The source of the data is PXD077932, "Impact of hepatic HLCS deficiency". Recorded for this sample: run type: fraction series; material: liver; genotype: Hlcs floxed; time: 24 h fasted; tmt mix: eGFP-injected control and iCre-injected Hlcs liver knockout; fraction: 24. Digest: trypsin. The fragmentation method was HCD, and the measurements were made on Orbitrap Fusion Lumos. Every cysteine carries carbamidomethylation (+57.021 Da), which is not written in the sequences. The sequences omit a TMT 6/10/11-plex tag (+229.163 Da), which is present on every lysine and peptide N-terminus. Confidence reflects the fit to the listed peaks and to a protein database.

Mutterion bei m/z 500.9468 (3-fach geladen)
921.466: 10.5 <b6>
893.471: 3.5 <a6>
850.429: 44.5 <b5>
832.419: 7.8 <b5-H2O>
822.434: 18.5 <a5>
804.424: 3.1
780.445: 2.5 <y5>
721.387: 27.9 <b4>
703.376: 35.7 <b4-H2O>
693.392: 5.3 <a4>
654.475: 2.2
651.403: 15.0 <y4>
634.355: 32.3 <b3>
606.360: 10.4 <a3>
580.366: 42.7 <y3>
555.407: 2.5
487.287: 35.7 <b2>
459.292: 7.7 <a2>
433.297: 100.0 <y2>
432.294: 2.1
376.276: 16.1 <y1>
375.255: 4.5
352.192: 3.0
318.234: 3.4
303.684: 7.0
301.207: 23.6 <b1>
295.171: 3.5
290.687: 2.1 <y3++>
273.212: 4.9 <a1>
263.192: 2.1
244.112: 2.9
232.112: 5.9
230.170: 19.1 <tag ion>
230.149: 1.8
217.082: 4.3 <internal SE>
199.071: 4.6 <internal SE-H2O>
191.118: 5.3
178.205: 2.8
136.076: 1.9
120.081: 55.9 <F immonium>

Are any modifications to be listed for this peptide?
No, there is none to report.

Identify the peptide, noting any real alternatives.
AWFSEAFGK (high)

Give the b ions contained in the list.
b1, b2, b3, b4, b5 and b6.

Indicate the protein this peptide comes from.
Apolipoprotein C-I (Apoc1, P34928), residues 70 to 78.

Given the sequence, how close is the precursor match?
The calculated m/z comes out at 500.9466, for an error of +0.5 ppm.

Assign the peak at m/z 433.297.
m/z 433.297 is assigned as y2, that is, the last 2 residues (GK), charge 1+.